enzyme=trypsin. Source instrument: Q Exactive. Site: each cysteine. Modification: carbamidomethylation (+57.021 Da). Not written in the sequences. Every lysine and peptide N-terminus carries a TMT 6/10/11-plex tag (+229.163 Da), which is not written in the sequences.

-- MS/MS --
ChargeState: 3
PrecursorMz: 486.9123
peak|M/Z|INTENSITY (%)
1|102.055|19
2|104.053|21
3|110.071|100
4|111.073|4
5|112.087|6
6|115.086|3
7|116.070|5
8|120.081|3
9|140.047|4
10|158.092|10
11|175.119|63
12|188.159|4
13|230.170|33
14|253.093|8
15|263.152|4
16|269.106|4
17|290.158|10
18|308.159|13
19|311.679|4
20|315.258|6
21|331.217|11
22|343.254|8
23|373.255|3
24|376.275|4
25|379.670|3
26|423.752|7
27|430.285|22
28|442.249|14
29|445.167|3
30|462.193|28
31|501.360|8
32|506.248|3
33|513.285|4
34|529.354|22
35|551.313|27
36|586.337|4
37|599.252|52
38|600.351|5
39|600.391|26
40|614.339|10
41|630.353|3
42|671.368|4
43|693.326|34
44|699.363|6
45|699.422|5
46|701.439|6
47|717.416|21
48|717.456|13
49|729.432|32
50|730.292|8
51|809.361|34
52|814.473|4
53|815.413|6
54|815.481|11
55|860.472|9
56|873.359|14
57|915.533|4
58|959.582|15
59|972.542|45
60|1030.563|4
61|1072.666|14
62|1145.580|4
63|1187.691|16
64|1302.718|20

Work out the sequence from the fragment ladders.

The neutral mass of the precursor (m/z 486.9123, 3+) is 1457.715 Da.

y ions read from the C-terminal end; the starting point is water plus a proton (19.018):
y1 175.119: +156.101 = R
y ion 462.193: +287.074 = an unresolved gap
y ion 599.252: +137.059 = H
y ion 730.292: +131.040 = M
The whole peptide (MH+) lies 728.43 above the last y ion, matching an unresolved gap

Stepping through the b ions from the N-terminus, beginning from a proton (1.007):
b1 343.254: +342.247 = L/I with the terminal +229.16
b2 430.285: +87.031 = S
b3 529.354: +99.069 = V
b4 600.391: +71.037 = A
b5 729.432: +129.041 = E
b6 860.472: +131.040 = M

These steps get as far as LSVAEMH(287.074 Da)R, leaving the gaps open. L stands for leucine or isoleucine, which have the same mass.

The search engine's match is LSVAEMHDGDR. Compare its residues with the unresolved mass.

DGD accounts for the 287.074 gap (calc. 287.075).
The peptide's calculated mass is 1457.714 Da.

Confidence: confident, 99%
Fragment ions: 175.119: y1, 462.193: y4, 599.252: y5, 730.292: y6, 343.254: b1, 430.285: b2, 529.354: b3, 600.391: b4, 729.432: b5, 860.472: b6, 158.092: y1-NH3, 445.167: y4-NH3, 315.258: a1, 501.360: a3, 701.439: a5, 253.093: HD internal, 269.106: MH internal, 102.055: Imm-E, 104.053: Imm-M, 110.071: Imm-H, 112.087: Imm-R-NH3, 230.170: intact tag, 111.073: Imm-H isotope